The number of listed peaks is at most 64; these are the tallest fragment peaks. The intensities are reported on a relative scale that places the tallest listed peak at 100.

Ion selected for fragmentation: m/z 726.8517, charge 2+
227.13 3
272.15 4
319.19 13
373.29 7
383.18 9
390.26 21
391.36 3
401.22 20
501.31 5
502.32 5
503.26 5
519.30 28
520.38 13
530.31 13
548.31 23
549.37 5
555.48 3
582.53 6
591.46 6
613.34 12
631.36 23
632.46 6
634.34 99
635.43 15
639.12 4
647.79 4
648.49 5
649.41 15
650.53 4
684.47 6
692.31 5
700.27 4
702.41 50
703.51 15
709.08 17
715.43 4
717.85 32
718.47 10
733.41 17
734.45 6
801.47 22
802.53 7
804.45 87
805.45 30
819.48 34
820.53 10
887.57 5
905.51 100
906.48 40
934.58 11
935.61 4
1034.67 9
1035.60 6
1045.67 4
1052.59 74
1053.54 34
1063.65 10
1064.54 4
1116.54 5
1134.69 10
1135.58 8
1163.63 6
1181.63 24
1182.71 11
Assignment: TGLEFTAVDEAGSR
Posterior probability: 99%
Intensity explained: 89%
Cleavages seen: 10 of 13
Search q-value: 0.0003
Source protein: Uncharacterized protein (SAMN02745229_02553, A0A1M5ZQ16)
Location: 84-97
Fragment ions: 319.19 is y3, 390.26 is y4, 519.30 is y5, 634.34 is y6, 733.41 is y7, 804.45 is y8, 905.51 is y9, 1052.59 is y10, 1181.63 is y11, 591.46 is y11 2+, 647.79 is y12 2+, 272.15 is b3, 401.22 is b4, 548.31 is b5, 649.41 is b6, 819.48 is b8, 934.58 is b9, 1063.65 is b10, 1134.69 is b11, 501.31 is y5-H2O, 502.32 is y5-NH3, 715.43 is y7-H2O, 887.57 is y9-H2O, 383.18 is b4-H2O, 530.31 is b5-H2O, 631.36 is b6-H2O, 702.41 is b7-H2O, 801.47 is b8-H2O, 1045.67 is b10-H2O, 1116.54 is b11-H2O, 717.85 is parent-H2O 2+, 391.36 is y4 isotope, 549.37 is b5 isotope, 632.46 is b6-H2O isotope, 635.43 is y6 isotope, 650.53 is b6 isotope, 703.51 is b7-H2O isotope, 734.45 is y7 isotope, 802.53 is b8-H2O isotope, 805.45 is y8 isotope, 820.53 is b8 isotope, 906.48 is y9 isotope, 935.61 is b9 isotope, 1053.54 is y10 isotope, 1064.54 is b10 isotope, 1135.58 is b11 isotope, 1182.71 is y11 isotope

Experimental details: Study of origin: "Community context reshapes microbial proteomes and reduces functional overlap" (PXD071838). Seven gut bacterial species were grown in YCFA medium with wheat straw fiber or fructose as single cultures, pairwise cultures and four-member consortia to test how community partners reshape each species' proteome. Cell pellets and culture supernatants were profiled by GeLC-MS/MS or fractionated shotgun proteomics. Enzymatic digestion was performed using trypsin. The method of fragmentation was CID. Expect fragment mass errors of up to 0.5 m/z.